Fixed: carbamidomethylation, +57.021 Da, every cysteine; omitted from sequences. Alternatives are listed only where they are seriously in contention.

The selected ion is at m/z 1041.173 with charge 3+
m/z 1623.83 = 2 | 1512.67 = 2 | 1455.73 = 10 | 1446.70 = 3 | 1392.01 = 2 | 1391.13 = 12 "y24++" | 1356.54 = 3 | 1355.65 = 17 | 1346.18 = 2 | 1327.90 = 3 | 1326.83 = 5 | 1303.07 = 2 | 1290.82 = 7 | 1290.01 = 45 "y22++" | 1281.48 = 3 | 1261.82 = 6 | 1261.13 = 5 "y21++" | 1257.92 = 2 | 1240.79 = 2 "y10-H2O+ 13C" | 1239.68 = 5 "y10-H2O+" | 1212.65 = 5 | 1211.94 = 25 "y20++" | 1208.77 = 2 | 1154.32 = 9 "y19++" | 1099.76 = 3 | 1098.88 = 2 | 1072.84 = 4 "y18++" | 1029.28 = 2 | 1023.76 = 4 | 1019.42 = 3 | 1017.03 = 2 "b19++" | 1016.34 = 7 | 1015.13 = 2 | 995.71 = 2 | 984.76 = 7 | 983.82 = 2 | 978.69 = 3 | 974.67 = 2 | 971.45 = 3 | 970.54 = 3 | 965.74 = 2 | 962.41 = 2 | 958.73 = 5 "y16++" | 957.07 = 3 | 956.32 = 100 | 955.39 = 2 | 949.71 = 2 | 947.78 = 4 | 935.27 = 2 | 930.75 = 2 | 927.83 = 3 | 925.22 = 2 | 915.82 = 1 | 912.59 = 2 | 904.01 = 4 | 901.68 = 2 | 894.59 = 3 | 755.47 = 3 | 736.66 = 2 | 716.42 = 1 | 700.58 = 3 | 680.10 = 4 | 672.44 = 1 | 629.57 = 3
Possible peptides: {"VLEAMGVDYIDESEVLTPADEEYHLRK": 0.99}
Matched intensity: 29%
Bonds covered: 8 of 26
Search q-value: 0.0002
Source protein: Pyridoxal 5'-phosphate synthase subunit PdxS (pdxS, A6QEH1)
Location: 93-119
Order not shown by the fragments: V1-E3, A4-M5, I10-D11, E12-A19, D20-K27

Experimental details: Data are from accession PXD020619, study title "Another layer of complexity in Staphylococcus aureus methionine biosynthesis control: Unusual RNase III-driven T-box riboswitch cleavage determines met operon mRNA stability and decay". The sample comes from Staphylococcus aureus subsp. aureus str. Newman. The proteins were cleaved with trypsin. Fragmentation | CID. Fragment masses are of low resolution, good to about 0.5 m/z.